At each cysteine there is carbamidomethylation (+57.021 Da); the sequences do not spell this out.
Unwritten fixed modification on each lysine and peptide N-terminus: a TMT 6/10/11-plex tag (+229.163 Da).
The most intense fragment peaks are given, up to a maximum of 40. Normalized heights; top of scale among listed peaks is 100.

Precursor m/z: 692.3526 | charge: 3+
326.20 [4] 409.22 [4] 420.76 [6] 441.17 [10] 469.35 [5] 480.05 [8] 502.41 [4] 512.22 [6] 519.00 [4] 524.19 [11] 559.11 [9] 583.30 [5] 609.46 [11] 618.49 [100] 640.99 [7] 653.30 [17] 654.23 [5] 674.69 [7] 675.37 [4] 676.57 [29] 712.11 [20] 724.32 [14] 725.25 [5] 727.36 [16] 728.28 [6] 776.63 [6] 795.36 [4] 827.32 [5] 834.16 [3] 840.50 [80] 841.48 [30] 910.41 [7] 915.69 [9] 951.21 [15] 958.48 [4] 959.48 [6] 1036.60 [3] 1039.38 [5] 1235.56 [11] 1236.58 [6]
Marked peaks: y3 = 409.22, y4 = 524.19, y5 = 653.30, y6 = 724.32, y7 = 795.36, y8 = 910.41, y9 = 1039.38, y11 = 1235.56, y11^2 = 618.49, y12^2 = 674.69, b5 = 727.36, b6 = 840.50, b8 = 1036.60, b8^2 = 519.00, b9^2 = 583.30, b10^2 = 640.99, b11^2 = 676.57, b12^2 = 712.11, b13^2 = 776.63, b14^2 = 834.16, b15^2 = 915.69, b16^2 = 951.21, y11-H2O^2 = 609.46, y5 13C = 654.23, y6 13C = 725.25, b5 13C = 728.28, b6 13C = 841.48, y11 13C = 1236.58
Rank 1: TIDPALPVEDAAEDYAR, probability 99%
Precursor error: -3.0 ppm
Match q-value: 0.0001
Peptide ends: one end was not made by the enzyme
Order taken from the database: T1-A5, P7-V8

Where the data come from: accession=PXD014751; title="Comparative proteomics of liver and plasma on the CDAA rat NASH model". The origin of the sample is Rattus norvegicus. Recorded for this sample: strain: Han Wistar (RjHan:WI); time: 12 weeks on diet; diet: CDAA and CSAA animals mixed in one TMT plex. The proteins underwent trypsin digestion. Spectra were recorded on Orbitrap Fusion Lumos using CID fragmentation. Expect fragment mass errors of up to 0.5 m/z.